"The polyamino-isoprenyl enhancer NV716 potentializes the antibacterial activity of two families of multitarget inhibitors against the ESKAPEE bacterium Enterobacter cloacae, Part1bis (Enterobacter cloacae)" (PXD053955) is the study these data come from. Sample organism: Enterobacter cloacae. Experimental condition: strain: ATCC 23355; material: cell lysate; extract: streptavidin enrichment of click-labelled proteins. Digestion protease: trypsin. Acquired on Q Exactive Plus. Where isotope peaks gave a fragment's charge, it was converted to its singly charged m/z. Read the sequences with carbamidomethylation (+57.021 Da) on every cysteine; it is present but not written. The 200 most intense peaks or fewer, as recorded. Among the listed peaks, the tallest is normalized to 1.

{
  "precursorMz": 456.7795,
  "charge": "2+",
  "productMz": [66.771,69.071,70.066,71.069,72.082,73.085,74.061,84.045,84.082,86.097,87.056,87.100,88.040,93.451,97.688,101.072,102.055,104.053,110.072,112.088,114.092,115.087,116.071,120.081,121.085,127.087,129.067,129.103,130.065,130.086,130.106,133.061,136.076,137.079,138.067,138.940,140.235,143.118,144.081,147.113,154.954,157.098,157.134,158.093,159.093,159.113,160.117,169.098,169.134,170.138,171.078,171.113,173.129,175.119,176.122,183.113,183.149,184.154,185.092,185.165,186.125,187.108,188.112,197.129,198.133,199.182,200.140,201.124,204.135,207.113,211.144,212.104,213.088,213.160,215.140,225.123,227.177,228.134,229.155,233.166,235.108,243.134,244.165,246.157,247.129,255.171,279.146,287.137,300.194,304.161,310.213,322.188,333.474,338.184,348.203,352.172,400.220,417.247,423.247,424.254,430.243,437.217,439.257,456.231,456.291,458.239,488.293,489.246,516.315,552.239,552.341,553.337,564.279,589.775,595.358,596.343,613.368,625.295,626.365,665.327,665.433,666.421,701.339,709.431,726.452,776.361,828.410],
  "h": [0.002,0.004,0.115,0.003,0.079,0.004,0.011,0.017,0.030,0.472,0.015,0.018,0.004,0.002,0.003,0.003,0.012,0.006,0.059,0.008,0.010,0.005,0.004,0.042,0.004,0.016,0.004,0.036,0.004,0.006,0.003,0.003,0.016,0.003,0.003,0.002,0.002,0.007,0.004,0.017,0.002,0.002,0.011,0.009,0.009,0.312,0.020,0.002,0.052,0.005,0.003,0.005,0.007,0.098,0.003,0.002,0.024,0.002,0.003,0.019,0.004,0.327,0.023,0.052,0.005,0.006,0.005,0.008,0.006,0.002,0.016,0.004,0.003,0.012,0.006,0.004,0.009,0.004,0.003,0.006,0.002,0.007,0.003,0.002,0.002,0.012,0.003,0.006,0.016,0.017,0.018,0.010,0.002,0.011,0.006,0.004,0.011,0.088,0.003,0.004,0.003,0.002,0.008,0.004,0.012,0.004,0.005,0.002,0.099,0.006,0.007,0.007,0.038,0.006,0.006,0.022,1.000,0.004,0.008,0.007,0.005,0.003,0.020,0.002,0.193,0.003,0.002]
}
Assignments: [(70.066, "Imm-P"), (71.069, "Imm-P iso1"), (72.082, "Imm-V"), (73.085, "Imm-V iso1"), (84.045, "Imm-E-H2O"), (86.097, "Imm-L/I"), (87.100, "Imm-L/I iso1"), (102.055, "Imm-E"), (112.088, "Imm-R-NH3"), (158.093, "y1-NH3"), (159.113, "a2"), (160.117, "a2 iso1"), (169.098, "b2-H2O"), (169.134, "int(PV-CO)"), (170.138, "int(PV-CO) iso1"), (175.119, "y1"), (176.122, "y1 iso1"), (183.149, "int(LP-CO)"), (184.154, "int(LP-CO) iso1"), (185.165, "int(VL-CO)"), (187.108, "b2"), (188.112, "b2 iso1"), (197.129, "int(PV)"), (198.133, "int(PV) iso1"), (211.144, "int(LP)"), (213.160, "int(VL)"), (215.140, "int(IE-CO)"), (225.123, "int(IE-H2O)"), (243.134, "int(IE)"), (287.137, "y2-NH3"), (300.194, "b3"), (304.161, "y2"), (310.213, "int(VLP)"), (400.220, "y3-NH3"), (417.247, "y3"), (439.257, "int(PVIE)"), (516.315, "y4"), (595.358, "y5-H2O"), (596.343, "y5-NH3"), (613.368, "y5"), (709.431, "y6-NH3"), (726.452, "y6")]
Best candidate: SVLPVIER - high, 99%
Mods: none
Elemental formula: C41H73N11O12
Monoisotopic mass: 911.5440 Da
Error: +0.5 ppm
Measured neutral mass: 911.544 Da
Order not shown by the fragments: S1-V2